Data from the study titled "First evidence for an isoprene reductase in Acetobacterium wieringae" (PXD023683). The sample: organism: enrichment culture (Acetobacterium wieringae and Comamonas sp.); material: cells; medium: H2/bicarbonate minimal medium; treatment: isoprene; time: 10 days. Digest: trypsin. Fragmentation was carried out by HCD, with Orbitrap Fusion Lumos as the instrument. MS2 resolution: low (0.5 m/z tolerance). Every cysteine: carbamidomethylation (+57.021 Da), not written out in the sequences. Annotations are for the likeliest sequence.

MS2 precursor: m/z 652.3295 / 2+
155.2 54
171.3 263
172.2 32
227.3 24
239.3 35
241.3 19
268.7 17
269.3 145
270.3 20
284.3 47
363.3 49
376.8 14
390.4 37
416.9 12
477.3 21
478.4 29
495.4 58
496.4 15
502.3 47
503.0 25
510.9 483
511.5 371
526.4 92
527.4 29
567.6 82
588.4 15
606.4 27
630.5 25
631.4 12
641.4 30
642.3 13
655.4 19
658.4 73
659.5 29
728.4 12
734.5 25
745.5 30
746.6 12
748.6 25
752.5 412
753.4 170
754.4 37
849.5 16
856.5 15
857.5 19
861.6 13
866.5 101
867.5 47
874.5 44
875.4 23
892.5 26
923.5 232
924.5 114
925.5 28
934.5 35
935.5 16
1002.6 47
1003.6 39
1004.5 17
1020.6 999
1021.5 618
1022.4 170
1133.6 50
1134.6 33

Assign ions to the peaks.
1020.6 y(9), 1021.5 y(9) iso1, 510.9 y(9)++, 752.5 y(6), 171.3 b(2), 923.5 y(8), 753.4 y(6) iso1, 924.5 y(8) iso1, 866.5 y(7), 526.4 y(4), 567.6 y(10)++, 1133.6 y(10), 867.5 y(7) iso1, 1002.6 y(9)-H2O, 284.3 b(3), 1134.6 y(10) iso1, 527.4 y(4) iso1, 734.5 y(6)-H2O, 655.4 y(5)

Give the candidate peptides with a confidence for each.
AVIPGNPEYSEK
P(correct): 99%

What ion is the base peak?
The ion observed at m/z 1020.6 is y(9). It represents the last 9 residues (PGNPEYSEK), charge 1+.

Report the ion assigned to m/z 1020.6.
The peak at m/z 1020.6 comes from y(9), that is, the last 9 residues (PGNPEYSEK), charge 1+.

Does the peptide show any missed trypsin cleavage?
Zero.